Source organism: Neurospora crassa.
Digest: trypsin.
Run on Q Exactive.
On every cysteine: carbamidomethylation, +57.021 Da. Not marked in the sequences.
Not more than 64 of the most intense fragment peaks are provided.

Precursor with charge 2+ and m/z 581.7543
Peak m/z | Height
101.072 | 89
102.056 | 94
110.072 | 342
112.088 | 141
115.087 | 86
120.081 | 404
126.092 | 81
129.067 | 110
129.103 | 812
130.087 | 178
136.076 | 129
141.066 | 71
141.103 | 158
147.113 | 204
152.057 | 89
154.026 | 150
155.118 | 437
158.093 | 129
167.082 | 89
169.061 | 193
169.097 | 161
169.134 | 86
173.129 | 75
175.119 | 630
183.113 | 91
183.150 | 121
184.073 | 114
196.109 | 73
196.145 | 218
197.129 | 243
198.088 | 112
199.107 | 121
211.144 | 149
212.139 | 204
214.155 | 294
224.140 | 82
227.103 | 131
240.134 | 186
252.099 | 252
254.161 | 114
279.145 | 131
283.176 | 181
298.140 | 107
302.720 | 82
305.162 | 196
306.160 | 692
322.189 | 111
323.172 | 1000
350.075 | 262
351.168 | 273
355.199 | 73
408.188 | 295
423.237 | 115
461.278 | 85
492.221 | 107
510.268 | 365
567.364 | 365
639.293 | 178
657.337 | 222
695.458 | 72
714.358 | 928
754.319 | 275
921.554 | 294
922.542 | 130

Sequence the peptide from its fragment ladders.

Precursor m/z 581.7543, charge 2+, neutral mass 1161.494 Da.

y series read C-terminus first; origin at water plus a proton (19.018):
y1 175.119: +156.101 = R
y2 322.189: +147.070 = F
y3 423.237: +101.048 = T
y4 510.268: +87.031 = S
y5 657.337: +147.069 = F
y6 714.358: +57.021 = G
From the final y ion to the full peptide (MH+): 448.14 = a gap of unknown composition

b series (read from the N-terminus; start 1.007, a proton):
b(n) 169.061: +168.054 = a gap of unknown composition
b(n) 350.075: +181.014 = T(+79.97)

Between the cleavages of b 350.075 and y 714.358, by the precursor mass: 99.08 = V

Together the steps give <gap 168.054>T(ph)VGFSTFR, with each open stretch written as its mass.

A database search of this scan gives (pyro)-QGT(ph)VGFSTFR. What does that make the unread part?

(pyro)-QG accounts for the 168.054 gap (calc. 168.053).
Its calculated mass is 1161.486 Da, and the precursor gives 1161.494.

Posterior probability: 0.90
Annotated peaks: y1+ = 175.119, y2+ = 322.189, y3+ = 423.237, y4+ = 510.268, y5+ = 657.337, y6+ = 714.358, b2+ = 169.061, b3+ = 350.075, y1-NH3+ = 158.093, y2-NH3+ = 305.162, b3-H3PO4+ = 252.099, b4-H3PO4+ = 351.168, b5-H3PO4+ = 408.188, a2+ = 141.066, imm. Q = 101.072, imm. R-NH3 = 112.088, imm. F = 120.081